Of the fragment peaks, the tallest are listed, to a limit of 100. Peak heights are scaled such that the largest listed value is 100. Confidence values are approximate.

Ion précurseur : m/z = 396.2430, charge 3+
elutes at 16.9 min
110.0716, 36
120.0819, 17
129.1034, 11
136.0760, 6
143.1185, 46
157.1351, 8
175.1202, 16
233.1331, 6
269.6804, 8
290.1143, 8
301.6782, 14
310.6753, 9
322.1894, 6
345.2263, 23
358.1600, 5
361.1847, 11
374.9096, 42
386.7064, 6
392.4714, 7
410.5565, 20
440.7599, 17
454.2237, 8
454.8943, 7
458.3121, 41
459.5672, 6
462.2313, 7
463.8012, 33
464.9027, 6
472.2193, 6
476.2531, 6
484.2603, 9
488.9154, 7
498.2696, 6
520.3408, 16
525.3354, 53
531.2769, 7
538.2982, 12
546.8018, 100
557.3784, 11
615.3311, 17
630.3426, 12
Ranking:
1) M(+15.99)LNRVVLIGR, probability 99%
Modified residues: oxidation on M1
Formula: C51H95N17O13S
Species: Acididesulfobacillus acetoxydans
Order not shown by the fragments: N3-R4, I8-G9
Explained peaks:
| m/z | ion |
|---|---|
| 175.1202 | y1 |
| 233.1331 | a2 |
| 345.2263 | y3 |
| 374.9096 | precursor-CH4SO^3 |
| 458.3121 | y4 |
| 463.8012 | y8^2 |
| 520.3408 | y9^2 |
| 531.2769 | b4 |
| 557.3784 | y5 |
| 630.3426 | b5 |

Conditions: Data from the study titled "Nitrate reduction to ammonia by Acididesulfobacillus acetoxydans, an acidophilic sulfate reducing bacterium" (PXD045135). The sample originates from Acididesulfobacillus acetoxydans. Recorded for this sample: strain: DSM 29876; material: cells; medium: anoxic basal medium with glycerol and yeast extract; time: mid-exponential phase; treatment: sulfate as electron acceptor (20 mM sulfate). The protease here was trypsin. The spectra come from Orbitrap Exploris 480, and fragmentation was by HCD.